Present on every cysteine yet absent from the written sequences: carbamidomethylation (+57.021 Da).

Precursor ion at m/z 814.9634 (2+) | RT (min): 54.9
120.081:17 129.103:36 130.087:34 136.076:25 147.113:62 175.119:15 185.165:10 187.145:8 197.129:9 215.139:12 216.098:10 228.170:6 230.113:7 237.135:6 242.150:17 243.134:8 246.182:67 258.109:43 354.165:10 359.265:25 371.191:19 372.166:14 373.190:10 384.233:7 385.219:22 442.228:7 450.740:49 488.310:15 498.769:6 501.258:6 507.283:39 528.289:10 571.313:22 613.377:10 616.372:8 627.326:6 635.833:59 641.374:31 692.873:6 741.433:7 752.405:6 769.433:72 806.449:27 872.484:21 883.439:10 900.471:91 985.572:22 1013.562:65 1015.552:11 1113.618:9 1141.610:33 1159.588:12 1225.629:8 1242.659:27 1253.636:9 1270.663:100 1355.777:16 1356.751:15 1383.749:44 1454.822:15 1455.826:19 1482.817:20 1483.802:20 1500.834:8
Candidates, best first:
  RVQSGIQMLQEIVK (firm)
Matched intensity: 84%; Bonds covered: 10 of 13; Observed mass: 1627.912 Da; Order not shown by the fragments: R1-Q3, S4-G5
Labelled peaks:
| m/z | ion |
|---|---|
| 147.11 | y1 |
| 246.18 | y2 |
| 359.27 | y3 |
| 488.31 | y4 |
| 616.37 | y5 |
| 384.23 | b3 |
| 528.29 | b5 |
| 641.37 | b6 |
| 769.43 | b7 |
| 385.22 | b7++ |
| 900.47 | b8 |
| 450.74 | b8++ |
| 1013.56 | b9 |
| 507.28 | b9++ |
| 1141.61 | b10 |
| 571.31 | b10++ |
| 1270.66 | b11 |
| 635.83 | b11++ |
| 1383.75 | b12 |
| 1482.82 | b13 |
| 129.10 | y1-H2O |
| 130.09 | y1-NH3 |
| 228.17 | y2-H2O |
| 1454.82 | y13-H2O |
| 752.41 | b7-NH3 |
| 883.44 | b8-NH3 |
| 442.23 | b8-NH3++ |
| 498.77 | b9-NH3++ |
| 1253.64 | b11-NH3 |
| 627.33 | b11-NH3++ |
| 613.38 | a6 |
| 741.43 | a7 |
| 872.48 | a8 |
| 1113.62 | a10 |
| 1242.66 | a11 |
| 806.45 | prec-NH3++ |
| 215.14 | internal EI-CO |
| 216.10 | internal QS |
| 230.11 | internal QE-CO |
| 242.15 | internal IQ |
| 243.13 | internal EI |
| 258.11 | internal QE |
| 371.19 | internal LQE |
| 373.19 | internal IQM |
| 1455.83 | y13-H2O iso1 |

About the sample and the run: Protein cleavage by trypsin. These are HCD spectra.